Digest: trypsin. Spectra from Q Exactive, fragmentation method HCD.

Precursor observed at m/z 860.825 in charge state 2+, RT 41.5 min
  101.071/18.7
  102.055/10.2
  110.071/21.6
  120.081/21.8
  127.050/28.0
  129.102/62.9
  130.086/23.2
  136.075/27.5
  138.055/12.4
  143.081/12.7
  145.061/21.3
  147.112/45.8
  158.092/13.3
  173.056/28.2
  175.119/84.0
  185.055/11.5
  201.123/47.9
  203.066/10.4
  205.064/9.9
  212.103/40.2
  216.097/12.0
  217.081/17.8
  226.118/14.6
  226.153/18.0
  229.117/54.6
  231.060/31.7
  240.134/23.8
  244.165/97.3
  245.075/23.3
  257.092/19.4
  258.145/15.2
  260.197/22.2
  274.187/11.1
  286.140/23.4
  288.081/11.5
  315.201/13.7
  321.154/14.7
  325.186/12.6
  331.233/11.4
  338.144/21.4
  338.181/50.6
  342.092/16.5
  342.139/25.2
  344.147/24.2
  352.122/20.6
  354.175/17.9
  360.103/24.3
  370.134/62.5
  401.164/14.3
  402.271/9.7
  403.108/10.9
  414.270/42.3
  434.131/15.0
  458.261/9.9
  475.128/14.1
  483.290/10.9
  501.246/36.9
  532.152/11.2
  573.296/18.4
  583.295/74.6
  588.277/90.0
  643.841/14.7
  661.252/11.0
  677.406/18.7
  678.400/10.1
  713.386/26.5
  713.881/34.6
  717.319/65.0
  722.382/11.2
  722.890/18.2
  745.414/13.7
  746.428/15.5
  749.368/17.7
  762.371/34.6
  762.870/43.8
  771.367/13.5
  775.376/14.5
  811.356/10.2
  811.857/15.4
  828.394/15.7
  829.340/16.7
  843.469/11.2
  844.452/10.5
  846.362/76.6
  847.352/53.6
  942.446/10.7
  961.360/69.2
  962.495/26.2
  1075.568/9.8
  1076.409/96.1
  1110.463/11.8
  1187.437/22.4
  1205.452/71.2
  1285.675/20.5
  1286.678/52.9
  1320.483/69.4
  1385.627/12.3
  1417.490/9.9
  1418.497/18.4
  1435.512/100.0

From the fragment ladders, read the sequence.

Charge 2+ and m/z 860.825 put the neutral mass of the precursor at 1719.635 Da.

y ladder as read from the C-terminus, with water plus a proton (19.018) as the base:
y1 175.119: +156.101 = R
y2 338.181: +163.062 = Y
y3 501.246: +163.065 = Y
y4 588.277: +87.031 = S
y5 717.319: +129.042 = E
y6 846.362: +129.043 = E
y8 1076.409: +230.047 = a mass that would fit D + D
y9 1205.452: +129.043 = E
y10 1320.483: +115.031 = D
y11 1435.512: +115.029 = D
Subtracting the last y ion from MH+: 285.13 = a gap consistent with E + R, or V + W

b series, read from the N-terminus, beginning at a proton (1.007):
b2 173.056: +172.049 = a gap consistent with D + G
b3 286.140: +113.084 = L/I
b4 401.164: +115.024 = D

These steps get as far as [gap 172.049]LDDE[gap 230.047]EESYYR, leaving the gaps open. Mass does not tell L from I, so L stands for either.

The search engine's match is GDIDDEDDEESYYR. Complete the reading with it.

Gap 172.049 -> GD (172.048)
Gap 230.047 -> DD (230.054)
Total: 1719.638 Da calculated, 1719.635 Da from the precursor.

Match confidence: 0.99
Peak identities: 102.055 = Imm-E; 136.075 = Imm-Y; 145.061 = a2; 158.092 = y1-NH3; 173.056 = b2; 175.119 = y1; 258.145 = a3; 286.140 = b3; 321.154 = y2-NH3; 338.181 = y2; 342.092 = int(DDE-H2O); 344.147 = int(DID); 360.103 = int(DDE); 401.164 = b4; 475.128 = int(DDED); 501.246 = y3; 588.277 = y4; 717.319 = y5; 829.340 = y6-NH3; 846.362 = y6; 1076.409 = y8; 1187.437 = y9-H2O; 1205.452 = y9; 1320.483 = y10; 1417.490 = y11-H2O; 1418.497 = y11-NH3; 1435.512 = y11